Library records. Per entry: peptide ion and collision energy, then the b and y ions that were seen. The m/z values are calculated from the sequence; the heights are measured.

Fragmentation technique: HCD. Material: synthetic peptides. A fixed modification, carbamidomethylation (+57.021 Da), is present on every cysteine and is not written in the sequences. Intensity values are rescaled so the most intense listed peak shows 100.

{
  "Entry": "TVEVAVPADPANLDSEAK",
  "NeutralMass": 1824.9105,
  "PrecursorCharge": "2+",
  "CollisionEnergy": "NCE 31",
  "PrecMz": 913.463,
  "mz_array": [201.1234,218.1499,330.1660,429.2344,434.2245,500.2715,549.2515,599.3399,614.2962,662.3356,776.3785,944.4683,1059.4952,1130.5323,1227.5852,1326.6536,1397.6907],
  "intensity_array": [19,2,26,17,4,30,5,4,5,6,5,58,7,3,100,8,6],
  "ann": ["b2","y2","b3","b4","y4","b5","y5","b6","y12^2","y6","y7","y9","y10","y11","y12","y13","y14"]
}

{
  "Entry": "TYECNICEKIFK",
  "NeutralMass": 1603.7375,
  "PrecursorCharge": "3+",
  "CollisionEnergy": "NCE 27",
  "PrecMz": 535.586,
  "mz_array": [147.1128,265.1183,294.1812,394.1609,407.2653,412.7204,469.2624,526.2839,606.2992,664.4028,668.2344,670.8205,752.3522,824.4335,937.5176,1051.5604,1211.5912],
  "intensity_array": [7,21,10,2,4,3,2,5,31,4,1,100,25,14,3,5,1],
  "ann": ["y1","b2","y2","b3","y3","y6^2","y7^2","y8^2","y9^2","y5","b5","y10^2","y11^2","y6","y7","y8","y9"]
}

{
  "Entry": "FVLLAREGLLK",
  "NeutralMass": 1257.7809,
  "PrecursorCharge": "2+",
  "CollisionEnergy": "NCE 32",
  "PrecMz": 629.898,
  "mz_array": [147.1128,247.1441,260.1969,360.2282,373.2809,430.3024,443.7609,450.2873,473.3122,500.3029,506.8293,556.3635,559.3450,700.4504,715.4461,786.4832,829.4930,886.5145,899.5673,999.5986,1012.6514,1111.7197,1112.6826],
  "intensity_array": [43,88,23,24,2,6,3,9,2,1,59,22,4,4,9,42,5,12,54,43,100,7,33],
  "ann": ["y1","b2","y2","b3","y3","y4","b8^2","y8^2","b4","b9^2","y9^2","y10^2","y5","b6","y6","y7","b7","b8","y8","b9","y9","y10","b10"]
}

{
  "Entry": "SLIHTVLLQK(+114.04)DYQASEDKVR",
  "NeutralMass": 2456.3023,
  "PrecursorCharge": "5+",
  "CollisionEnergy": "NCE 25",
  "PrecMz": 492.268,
  "mz_array": [175.1190,201.1234,201.6448,259.1583,274.1874,326.1949,367.1956,382.7369,402.2823,402.7141,451.2664,466.7434,484.9074,517.3093,527.5936,548.2751,552.3140,565.2883,602.9830,605.7886,636.0058,646.3519,651.3824,669.6884,681.8906,715.3747,726.8575,733.3839,764.4665,790.8868,804.4210,847.4288,903.9709],
  "intensity_array": [3,19,3,5,3,2,6,1,2,10,5,7,8,5,10,10,6,100,12,22,3,5,12,10,2,6,21,7,12,10,7,4,3],
  "ann": ["y1","b2","y3^2","y4^2","y2","b6^2","y6^2","b7^2","y3","y7^2","b4","y8^2","y11^3","y4","y12^3","y9^2","b5","y13^3","y14^3","y10^2","y15^3","y5","b6","y16^3","b11^2","y17^3","y11^2","y6","b7","y12^2","y7","y13^2","y14^2"]
}

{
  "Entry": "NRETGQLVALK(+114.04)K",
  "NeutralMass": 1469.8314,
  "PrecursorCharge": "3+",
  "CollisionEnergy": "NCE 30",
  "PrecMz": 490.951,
  "mz_array": [147.1128,279.6352,287.1896,336.7238,343.6645,389.2507,400.2065,449.7407,501.2416,502.3347,558.2631,573.3719,672.4403,678.9016,686.3217,785.5244,799.4057,898.4741,969.5112,1082.5953],
  "intensity_array": [5,2,2,5,16,27,13,2,8,30,17,100,46,7,97,13,61,5,2,1],
  "ann": ["y1","b5^2","y4^2","y5^2","b6^2","y2","b7^2","b8^2","b4","y3","b5","y4","y5","y11^2","b6","y6","b7","b8","b9","b10"]
}

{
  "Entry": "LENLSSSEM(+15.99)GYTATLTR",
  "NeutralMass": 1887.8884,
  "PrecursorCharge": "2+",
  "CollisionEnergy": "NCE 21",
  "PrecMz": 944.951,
  "mz_array": [175.1190,243.1339,276.1666,357.1768,389.2507,470.2609,490.2984,557.2930,561.3355,644.3250,662.3832,710.3246,766.8667,823.8881,860.3996,882.4680,888.4094,1007.4350,1029.5034,1158.5459,1227.5198,1245.5780,1328.5675,1332.6100,1399.6046,1419.6421,1500.6522,1532.7261,1613.7363,1646.7690],
  "intensity_array": [17,15,23,62,25,44,31,31,31,8,48,6,10,62,10,44,6,10,33,31,19,54,10,85,12,100,8,15,8,10],
  "ann": ["y1","b2","y2","b3","y3","b4","y4","b5","y5","b6","y6","y13^2","y14^2","y15^2","b8","y8","y16^2","b9","y9","y10","b11","y11","b12","y12","b13","y13","b14","y14","b15","y15"]
}

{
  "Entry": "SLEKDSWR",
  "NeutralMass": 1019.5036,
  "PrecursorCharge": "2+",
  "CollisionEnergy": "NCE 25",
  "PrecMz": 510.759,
  "mz_array": [175.1190,201.1234,330.1660,346.1797,361.1983,410.7010,448.2303,467.2431,563.2573,573.2878,691.3522,820.3948,846.3992],
  "intensity_array": [13,54,17,14,4,66,36,20,55,20,65,100,4],
  "ann": ["y1","b2","b3","y5^2","y2","y6^2","y3","y7^2","y4","b5","y5","y6","b7"]
}

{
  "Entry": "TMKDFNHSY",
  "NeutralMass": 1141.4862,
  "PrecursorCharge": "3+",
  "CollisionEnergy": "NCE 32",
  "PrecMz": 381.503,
  "mz_array": [182.0812,269.1132,406.1721,455.7063,476.2173,520.2150,521.2266,667.2834,782.3104,910.4053],
  "intensity_array": [100,36,32,17,9,16,8,10,41,13],
  "ann": ["y1","y2","y3","y7^2","b4","y4","y8^2","y5","y6","y7"]
}

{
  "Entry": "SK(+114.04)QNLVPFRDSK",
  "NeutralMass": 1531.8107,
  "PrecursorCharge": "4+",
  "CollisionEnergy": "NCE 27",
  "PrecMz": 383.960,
  "mz_array": [147.1128,169.0958,234.1448,250.4695,330.1772,343.1850,375.2007,424.7349,458.2358,481.2769,505.2729,572.2787,652.3413,685.3628,749.3940,848.4625],
  "intensity_array": [7,1,33,4,6,2,100,17,7,3,3,11,16,11,52,4],
  "ann": ["y1","y4^3","y2","y6^3","b2","b5^2","y6^2","y7^2","b3","y8^2","y4","b4","y5","b5","y6","y7"]
}

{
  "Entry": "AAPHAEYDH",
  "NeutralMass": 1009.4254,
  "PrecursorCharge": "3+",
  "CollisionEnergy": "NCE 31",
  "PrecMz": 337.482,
  "mz_array": [143.0815,156.0768,271.1037,386.1565,434.1670,563.2096,634.2467,771.3057],
  "intensity_array": [27,100,30,59,20,11,33,13],
  "ann": ["b2","y1","y2","y6^2","y3","y4","y5","y6"]
}

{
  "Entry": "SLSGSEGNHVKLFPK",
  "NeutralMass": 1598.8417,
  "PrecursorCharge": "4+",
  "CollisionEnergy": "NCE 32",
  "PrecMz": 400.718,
  "mz_array": [147.1128,201.1234,244.1656,288.1554,391.2340,419.2313,434.7738,438.2385,491.7953,504.3181,520.3060,584.8273,628.3433,632.4130,656.8541,700.3701,731.4814,868.5403,1039.6047],
  "intensity_array": [26,28,100,2,18,3,9,1,3,8,24,11,15,14,15,2,8,3,2],
  "ann": ["y1","b2","y2","b3","y3","y11^3","y7^2","y12^3","y8^2","y4","y9^2","y10^2","y11^2","y5","y12^2","y13^2","y6","y7","y9"]
}